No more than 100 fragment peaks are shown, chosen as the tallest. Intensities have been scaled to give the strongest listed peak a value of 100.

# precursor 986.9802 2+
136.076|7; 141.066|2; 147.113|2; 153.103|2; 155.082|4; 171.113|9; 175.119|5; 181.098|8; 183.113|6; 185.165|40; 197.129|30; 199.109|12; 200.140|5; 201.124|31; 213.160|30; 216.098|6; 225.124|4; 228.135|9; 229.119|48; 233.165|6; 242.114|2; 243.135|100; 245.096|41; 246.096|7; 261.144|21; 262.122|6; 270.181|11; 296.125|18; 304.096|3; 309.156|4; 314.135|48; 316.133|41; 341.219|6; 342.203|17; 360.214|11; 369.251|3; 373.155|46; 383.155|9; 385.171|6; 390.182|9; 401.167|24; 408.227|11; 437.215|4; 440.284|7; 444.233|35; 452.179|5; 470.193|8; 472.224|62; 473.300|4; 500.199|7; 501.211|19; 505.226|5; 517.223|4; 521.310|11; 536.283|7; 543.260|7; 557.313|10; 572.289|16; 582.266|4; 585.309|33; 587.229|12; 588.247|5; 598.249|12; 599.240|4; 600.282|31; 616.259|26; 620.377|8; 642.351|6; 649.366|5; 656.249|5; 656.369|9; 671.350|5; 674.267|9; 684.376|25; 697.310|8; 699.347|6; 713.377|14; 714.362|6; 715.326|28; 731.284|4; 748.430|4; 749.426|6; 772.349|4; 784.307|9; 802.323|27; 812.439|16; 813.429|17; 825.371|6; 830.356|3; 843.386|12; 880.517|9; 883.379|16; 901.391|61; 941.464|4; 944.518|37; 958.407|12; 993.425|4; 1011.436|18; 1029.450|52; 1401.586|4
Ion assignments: internal VGA (228.135), y2-18 (243.135), y2 (261.144), internal GVL (270.181), internal DPT-18 (296.125), internal DPT (314.135), internal APM[Oxidation] (316.133), internal AGVL (341.219), y3-18 (342.203), y3 (360.214), internal GVLV (369.251), internal GAPM[Oxidation] (373.155), b4 (385.171), internal PTDS (401.167), internal PM[Oxidation]AGV (472.224), y4 (473.300), b5 (500.199), internal PM[Oxidation]AGVL (585.309), b6 (587.229), internal PTDSSQ (616.259), b7-18 (656.249), b7 (674.267), b8-18 (784.307), b8 (802.323), y9-64 (880.517), b9-18 (883.379), b9 (901.391), y9 (944.518), b10 (958.407), b11-18 (1011.436), b11 (1029.450), b15 (1401.586)
Plausible peptides:
- ADPTDSSQVGAPM[Oxidation]AGVLVEL [firm]
Mods: oxidation on M13
Chemical formula: C83H137N21O32S
Precursor mass error: -0.0 ppm
Intensity explained: 51%
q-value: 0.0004
Organism: Sordaria macrospora
Precursor neutral mass: 1971.946 Da
Residues whose order the peaks leave open: A1-T4, P12-G15, E19-L20

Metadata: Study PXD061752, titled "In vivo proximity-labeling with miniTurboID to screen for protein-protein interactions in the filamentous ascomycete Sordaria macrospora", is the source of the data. The sample was obtained from Sordaria macrospora. Proximity labeling (BioID) with a smaller miniTurboID biotin ligase was tested in the filamentous fungus Sordaria macrospora, using the STRIPAK interactor SCI1 as bait. Strains expressing SCI1-TurboID, SCI1-miniTurboID (complementing a sci1 deletion) or free TurboID (control) were grown in three biological replicates, and biotinylated proteins were enriched and identified by label-free LC-MS. Protein digestion was performed with trypsin. Tandem mass spectra were obtained on Q Exactive HF. Processing: isotope clusters collapsed and converted to charge 1; other peaks left as measured.